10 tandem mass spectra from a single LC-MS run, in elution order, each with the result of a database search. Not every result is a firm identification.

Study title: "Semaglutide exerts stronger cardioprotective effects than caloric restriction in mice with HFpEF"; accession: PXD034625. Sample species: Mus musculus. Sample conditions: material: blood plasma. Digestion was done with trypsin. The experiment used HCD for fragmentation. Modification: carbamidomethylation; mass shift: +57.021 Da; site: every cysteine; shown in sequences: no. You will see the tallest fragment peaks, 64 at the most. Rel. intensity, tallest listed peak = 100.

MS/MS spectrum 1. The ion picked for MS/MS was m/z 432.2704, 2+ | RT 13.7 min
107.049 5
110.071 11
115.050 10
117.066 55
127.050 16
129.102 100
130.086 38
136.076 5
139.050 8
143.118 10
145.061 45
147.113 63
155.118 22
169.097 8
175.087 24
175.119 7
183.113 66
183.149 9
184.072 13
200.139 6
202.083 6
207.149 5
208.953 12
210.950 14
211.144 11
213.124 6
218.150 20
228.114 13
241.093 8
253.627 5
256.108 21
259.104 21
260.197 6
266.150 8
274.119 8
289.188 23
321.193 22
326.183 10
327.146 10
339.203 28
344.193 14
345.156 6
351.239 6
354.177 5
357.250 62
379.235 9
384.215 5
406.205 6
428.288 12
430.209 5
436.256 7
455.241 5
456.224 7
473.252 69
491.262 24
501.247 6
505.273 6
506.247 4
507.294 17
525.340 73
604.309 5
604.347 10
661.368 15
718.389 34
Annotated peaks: y1 +K (147.11), y2 +I (260.20), y3 +P (357.25), y4 +A (428.29), y5 +P (525.34), b3 +N(-nh3)LK (339.20), b4 +P (436.26), b5 +A (507.29), b6 +P (604.35), y1-H2O (129.10), y1-NH3 (130.09), b3-H2O (321.19), a2 (183.11), internal PAP (266.15), internal PAPI (379.24)
Sequence: N(-nh3)LKPAPIK
ID confidence: fair

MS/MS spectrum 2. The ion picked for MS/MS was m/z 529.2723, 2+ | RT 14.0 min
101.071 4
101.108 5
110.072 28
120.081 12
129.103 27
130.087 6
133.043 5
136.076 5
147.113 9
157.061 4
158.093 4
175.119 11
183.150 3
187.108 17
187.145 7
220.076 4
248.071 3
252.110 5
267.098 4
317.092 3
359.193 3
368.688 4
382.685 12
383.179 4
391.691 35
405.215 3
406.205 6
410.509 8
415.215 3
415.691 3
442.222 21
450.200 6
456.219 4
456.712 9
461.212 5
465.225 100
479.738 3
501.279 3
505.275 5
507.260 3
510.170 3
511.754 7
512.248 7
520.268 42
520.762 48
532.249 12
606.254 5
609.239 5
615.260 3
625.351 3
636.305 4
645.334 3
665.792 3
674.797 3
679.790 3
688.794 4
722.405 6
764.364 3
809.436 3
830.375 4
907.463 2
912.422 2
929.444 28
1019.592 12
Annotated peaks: y1 +K (147.11), y6 (830.38), y6^2 (415.69), y7^2 +K (479.74), b5 (636.31), b6 +Q (764.36), b6^2 (382.69), b7^2 +F (456.22), y1-H2O (129.10), y1-NH3 (130.09), y3-NH3 (405.22), prec-H2O^2 (520.27), prec-NH3^2 (520.76), imm(Q) (101.07), imm(K) (101.11), imm(F) (120.08)
Sequence: VKIQEQFK with a calcium ion in place of two protons (+37.947 Da) (unlocalised)
ID confidence: tentative

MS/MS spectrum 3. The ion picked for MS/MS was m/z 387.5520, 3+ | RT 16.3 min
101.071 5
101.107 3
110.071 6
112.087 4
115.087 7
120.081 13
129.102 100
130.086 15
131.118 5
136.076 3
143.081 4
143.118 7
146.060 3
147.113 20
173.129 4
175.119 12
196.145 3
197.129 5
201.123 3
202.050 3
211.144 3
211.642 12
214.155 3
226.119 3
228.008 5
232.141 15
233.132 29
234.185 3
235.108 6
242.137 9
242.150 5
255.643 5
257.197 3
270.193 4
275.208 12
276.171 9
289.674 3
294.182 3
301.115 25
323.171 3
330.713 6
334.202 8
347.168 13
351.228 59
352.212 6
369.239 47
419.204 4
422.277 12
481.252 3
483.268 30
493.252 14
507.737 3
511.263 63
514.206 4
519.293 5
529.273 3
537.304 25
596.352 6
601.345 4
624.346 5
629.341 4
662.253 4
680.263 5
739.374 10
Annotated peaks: y1 +K (147.11), y2 +K (275.21), y3 +F (422.28), y3^2 (211.64), y4 +D (537.30), b2 +RI (270.19), b5 +D(-h2o)GS (511.26), b6 +L (624.35), b7 +D (739.37), y1-H2O (129.10), y1-NH3 (130.09), y2-H2O (257.20), y4-H2O (519.29), b5-H2O (493.25), a5 (483.27), a6 (596.35), imm(K) (101.11), imm(R-NH3) (112.09), imm(F) (120.08)
Sequence: RID(-h2o)GSLDFKK
ID confidence: tentative
Lower-ranked matches: RIDGS(-h2o)LDFKK - speculative
The fragments leave the site open.

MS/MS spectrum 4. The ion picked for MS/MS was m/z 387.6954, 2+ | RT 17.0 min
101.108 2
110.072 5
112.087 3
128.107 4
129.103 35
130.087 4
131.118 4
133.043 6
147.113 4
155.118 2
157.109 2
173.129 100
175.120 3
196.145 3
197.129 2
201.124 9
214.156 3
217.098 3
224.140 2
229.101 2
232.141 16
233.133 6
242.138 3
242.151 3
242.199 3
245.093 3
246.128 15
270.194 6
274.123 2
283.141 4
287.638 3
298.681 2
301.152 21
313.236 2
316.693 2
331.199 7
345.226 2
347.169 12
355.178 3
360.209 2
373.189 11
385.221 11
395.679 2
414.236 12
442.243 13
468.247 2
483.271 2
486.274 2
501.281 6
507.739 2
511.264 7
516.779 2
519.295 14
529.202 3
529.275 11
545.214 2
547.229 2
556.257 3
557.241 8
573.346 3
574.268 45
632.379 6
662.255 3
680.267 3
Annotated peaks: y1 +K (147.11), y3 +N(-nh3)G (301.15), y4 +I (414.24), y5 +C (574.27), y5^2 (287.64), b2 +SI (201.12), y1-H2O (129.10), y1-NH3 (130.09), y3-H2O (283.14), y5-NH3 (557.24), a2 (173.13), internal IC-CO (246.13), internal IC (274.12), imm(K) (101.11), imm(C(cam)) (133.04)
Sequence: SICIN(-nh3)GK
ID confidence: fair

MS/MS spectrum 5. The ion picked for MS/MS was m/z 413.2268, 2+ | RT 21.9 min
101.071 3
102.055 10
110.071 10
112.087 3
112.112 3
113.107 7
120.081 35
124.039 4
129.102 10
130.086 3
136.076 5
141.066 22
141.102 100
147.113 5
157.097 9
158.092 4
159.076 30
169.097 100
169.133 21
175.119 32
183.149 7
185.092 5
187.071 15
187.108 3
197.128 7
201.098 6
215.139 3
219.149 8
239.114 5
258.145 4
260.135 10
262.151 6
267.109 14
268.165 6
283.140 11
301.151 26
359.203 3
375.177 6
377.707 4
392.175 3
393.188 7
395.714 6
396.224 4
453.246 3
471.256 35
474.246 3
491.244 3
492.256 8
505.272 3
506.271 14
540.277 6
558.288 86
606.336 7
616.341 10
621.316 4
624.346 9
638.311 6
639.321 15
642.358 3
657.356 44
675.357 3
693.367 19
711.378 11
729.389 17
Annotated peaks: y1 +K (147.11), y5 (558.29), y6 +V (657.36), y7^2 +P (377.71), b2 +AP (169.10), b3 +V (268.17), b4 +Q (396.22), y1-H2O (129.10), y1-NH3 (130.09), y5-H2O (540.28), a2 (141.10), internal PV-CO (169.13), internal PV (197.13), imm(Q) (101.07)
Sequence: APVQTQ(-nh3)AK
ID confidence: tentative
Lower-ranked matches: APVQ(-nh3)TQAK - speculative
The fragments leave the site open.

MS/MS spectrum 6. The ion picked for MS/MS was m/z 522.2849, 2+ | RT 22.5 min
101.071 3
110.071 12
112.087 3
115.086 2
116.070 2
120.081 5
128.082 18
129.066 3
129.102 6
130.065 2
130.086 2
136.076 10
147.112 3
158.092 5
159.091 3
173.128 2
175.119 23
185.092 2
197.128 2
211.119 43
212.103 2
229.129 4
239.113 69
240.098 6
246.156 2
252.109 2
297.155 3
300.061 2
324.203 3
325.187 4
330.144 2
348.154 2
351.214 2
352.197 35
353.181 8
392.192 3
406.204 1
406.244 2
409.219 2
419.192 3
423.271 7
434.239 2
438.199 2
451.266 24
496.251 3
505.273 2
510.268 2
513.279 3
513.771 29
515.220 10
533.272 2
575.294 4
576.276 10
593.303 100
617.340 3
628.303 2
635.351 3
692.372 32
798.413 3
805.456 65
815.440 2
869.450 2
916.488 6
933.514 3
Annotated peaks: no assignments
Sequence: no reliable match

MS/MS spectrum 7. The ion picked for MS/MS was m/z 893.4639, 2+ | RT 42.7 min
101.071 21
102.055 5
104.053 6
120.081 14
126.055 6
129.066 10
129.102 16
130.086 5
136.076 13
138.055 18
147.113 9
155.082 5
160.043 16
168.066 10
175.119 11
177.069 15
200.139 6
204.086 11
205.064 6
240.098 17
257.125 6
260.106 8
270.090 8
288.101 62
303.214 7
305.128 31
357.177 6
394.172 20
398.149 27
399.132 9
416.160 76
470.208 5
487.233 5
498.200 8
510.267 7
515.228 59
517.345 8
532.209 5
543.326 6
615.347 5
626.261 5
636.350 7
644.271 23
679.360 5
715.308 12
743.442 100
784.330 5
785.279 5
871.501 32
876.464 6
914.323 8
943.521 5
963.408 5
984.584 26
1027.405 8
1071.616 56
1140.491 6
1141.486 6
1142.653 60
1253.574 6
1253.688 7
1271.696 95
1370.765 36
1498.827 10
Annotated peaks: y1 +K (147.11), y2 +R (303.21), y4 +TL (517.35), y6 +PE (743.44), y7 +Q (871.50), y8 +L (984.58), y9 +S (1071.62), y10 +A (1142.65), y11 +E (1271.70), y11^2 (636.35), y12 +V (1370.77), y13 +Q (1498.83), b1 +(fo)-M (160.04), b2 +Q (288.10), b3 +Q (416.16), b4 +V (515.23), b5 +E (644.27), b6 +A (715.31), y1-H2O (129.10), y1-NH3 (130.09), y11-H2O (1253.69), b2-H2O (270.09), b3-H2O (398.15), b3-NH3 (399.13), b4-NH3 (498.20), b5-H2O (626.26), b7-H2O (784.33), a2 (260.11), a4 (487.23), internal QQ (257.13), internal QVE (357.18), imm(Q) (101.07), imm(E) (102.06), imm(M) (104.05)
Sequence: (fo)-MQQVEASLQPETLRK
ID confidence: good

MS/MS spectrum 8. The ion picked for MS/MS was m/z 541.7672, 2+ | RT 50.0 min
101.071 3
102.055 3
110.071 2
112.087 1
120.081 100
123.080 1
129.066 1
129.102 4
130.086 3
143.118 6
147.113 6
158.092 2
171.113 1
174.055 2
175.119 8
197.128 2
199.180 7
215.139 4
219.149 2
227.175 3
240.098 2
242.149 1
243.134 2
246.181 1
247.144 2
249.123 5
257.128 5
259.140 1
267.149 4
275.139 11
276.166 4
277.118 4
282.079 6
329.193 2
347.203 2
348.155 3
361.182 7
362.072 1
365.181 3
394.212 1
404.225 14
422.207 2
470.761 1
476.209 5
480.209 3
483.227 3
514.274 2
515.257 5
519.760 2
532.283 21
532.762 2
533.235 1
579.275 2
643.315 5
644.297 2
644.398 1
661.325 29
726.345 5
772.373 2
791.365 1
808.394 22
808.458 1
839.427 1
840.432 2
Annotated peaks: y1 +R (175.12), y2 +T (276.17), y3 +A (347.20), y4 +G (404.23), y5 +Q (532.28), y6 +E (661.33), y7 +F (808.39), b2 +(fo)-VF (275.14), b3 +F (422.21), y1-NH3 (158.09), y2-NH3 (259.14), y3-H2O (329.19), y5-H2O (514.27), y5-NH3 (515.26), y6-H2O (643.32), y6-NH3 (644.30), y7-NH3 (791.37), b2-H2O (257.13), b4-H2O (533.24), a2 (247.14), a3 (394.21), prec-H2O^2 (532.76), internal GA (129.07), internal FE-CO (249.12), internal FE (277.12), imm(Q) (101.07), imm(E) (102.06), imm(R-NH3) (112.09), imm(F) (120.08)
Sequence: (fo)-VFFEQGATR
ID confidence: good

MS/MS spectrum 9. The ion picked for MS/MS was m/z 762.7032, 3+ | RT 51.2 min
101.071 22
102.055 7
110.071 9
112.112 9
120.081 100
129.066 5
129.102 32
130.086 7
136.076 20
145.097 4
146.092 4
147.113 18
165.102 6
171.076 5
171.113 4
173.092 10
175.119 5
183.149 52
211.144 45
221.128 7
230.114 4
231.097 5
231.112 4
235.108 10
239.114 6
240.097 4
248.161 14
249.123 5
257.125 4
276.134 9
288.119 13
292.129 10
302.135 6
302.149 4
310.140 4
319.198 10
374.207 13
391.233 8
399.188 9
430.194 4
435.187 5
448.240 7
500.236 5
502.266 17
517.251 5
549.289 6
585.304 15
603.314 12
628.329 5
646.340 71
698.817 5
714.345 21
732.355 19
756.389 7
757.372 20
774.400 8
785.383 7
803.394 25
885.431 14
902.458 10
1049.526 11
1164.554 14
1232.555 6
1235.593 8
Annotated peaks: y1 +K (147.11), y2 +T (248.16), y3 +A (319.20), y4 +E (448.24), y5 +T (549.29), y6 +P (646.34), y7 +Q (774.40), y8 +Q (902.46), y9 +F (1049.53), y10 +D (1164.55), y11 +A (1235.59), b2 +(+26)-AL (211.14), b3 +Y (374.21), b4 +Q (502.27), b5 +T (603.31), b6 +E (732.36), b7 +A (803.39), y1-H2O (129.10), y1-NH3 (130.09), y6-H2O (628.33), y7-H2O (756.39), y7-NH3 (757.37), y8-NH3 (885.43), b5-H2O (585.30), b6-H2O (714.35), b7-H2O (785.38), a2 (183.15), internal TA-CO (145.10), internal TA (173.09), internal FT-CO (221.13), internal QT (230.11), internal TE (231.10), internal FT-H2O (231.11), internal FT (249.12), internal QQ (257.13), internal FQ (276.13), internal TAD (288.12), internal YQ (292.13), internal TEA (302.14), internal PTEA (399.19), internal QTEA (430.19), internal FTAD (435.19), internal PTEAT (500.24), imm(Q) (101.07), imm(E) (102.06), imm(F) (120.08), imm(Y) (136.08)
Sequence: (+26)-ALYQTEAFTADFQQPTEATK
ID confidence: good

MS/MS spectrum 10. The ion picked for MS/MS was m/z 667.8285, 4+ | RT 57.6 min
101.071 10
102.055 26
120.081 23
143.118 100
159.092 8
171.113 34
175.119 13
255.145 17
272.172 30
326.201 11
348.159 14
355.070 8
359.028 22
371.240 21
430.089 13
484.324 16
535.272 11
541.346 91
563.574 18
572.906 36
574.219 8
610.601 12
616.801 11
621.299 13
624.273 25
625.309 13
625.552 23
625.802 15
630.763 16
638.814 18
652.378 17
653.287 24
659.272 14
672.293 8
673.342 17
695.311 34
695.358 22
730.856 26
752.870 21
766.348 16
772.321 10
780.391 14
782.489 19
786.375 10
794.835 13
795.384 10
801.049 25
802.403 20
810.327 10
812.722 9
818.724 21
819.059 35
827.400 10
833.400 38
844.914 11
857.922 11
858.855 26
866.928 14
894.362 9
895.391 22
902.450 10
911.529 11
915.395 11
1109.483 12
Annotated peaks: no assignments
Sequence: no peptide assigned